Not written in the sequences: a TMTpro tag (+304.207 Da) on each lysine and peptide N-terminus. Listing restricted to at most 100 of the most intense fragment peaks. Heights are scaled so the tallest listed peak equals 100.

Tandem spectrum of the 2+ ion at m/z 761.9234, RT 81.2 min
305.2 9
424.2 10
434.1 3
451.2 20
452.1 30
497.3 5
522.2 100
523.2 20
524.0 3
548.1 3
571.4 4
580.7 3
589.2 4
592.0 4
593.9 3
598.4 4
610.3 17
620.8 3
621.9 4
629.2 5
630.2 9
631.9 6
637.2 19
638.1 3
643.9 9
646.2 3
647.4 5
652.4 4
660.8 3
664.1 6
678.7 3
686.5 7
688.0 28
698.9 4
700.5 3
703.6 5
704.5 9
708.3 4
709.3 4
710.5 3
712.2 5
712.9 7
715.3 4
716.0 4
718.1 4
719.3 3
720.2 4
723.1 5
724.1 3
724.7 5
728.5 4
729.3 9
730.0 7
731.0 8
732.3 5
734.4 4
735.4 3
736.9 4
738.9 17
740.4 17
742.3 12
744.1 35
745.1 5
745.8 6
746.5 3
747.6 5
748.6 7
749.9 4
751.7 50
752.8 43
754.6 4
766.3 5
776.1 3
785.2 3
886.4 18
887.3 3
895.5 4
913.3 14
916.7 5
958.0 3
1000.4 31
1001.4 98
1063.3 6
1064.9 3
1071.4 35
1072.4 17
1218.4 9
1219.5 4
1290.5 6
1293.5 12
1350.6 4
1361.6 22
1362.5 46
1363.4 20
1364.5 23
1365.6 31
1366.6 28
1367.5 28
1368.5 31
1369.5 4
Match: FASFEDAK
Reliability: high
Not ruled out: none in contention
Elemental formula: C58[13C]14H109N11[15N]4O20
Monoisotopic mass: 1521.8324 Da
From protein: Nucleolin (NCL, P19338)
Location: 530-537
Observed mass: 1521.832 Da
Cleavage: one end was not made by the enzyme
Annotation: 451.2 [y1], 522.2 [y2], 637.2 [y3], 766.3 [y4], 913.3 [y5], 1000.4 [y6], 1071.4 [y7], 452.1 [b1], 523.2 [b2], 610.3 [b3], 886.4 [b5], 1001.4 [b6], 1072.4 [b7], 424.2 [a1], 729.3 [a4], 638.1 [y3 isotope], 887.3 [b5 isotope]

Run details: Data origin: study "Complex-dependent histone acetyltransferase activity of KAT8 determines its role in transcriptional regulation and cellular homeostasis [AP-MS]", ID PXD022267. In terms of species, the sample is from Homo sapiens. Recorded for this sample: strain: THP-1; material: cells, anti-FLAG immunoprecipitate; treatment: anti-FLAG pull-down; mixed bait: parental, FLAG-KANSL2, FLAG-KANSL3, FLAG-KAT8. The protease used was trypsin. Acquisition: CID on Orbitrap Fusion Lumos. The fragment scans are low resolution (about ±0.5 m/z).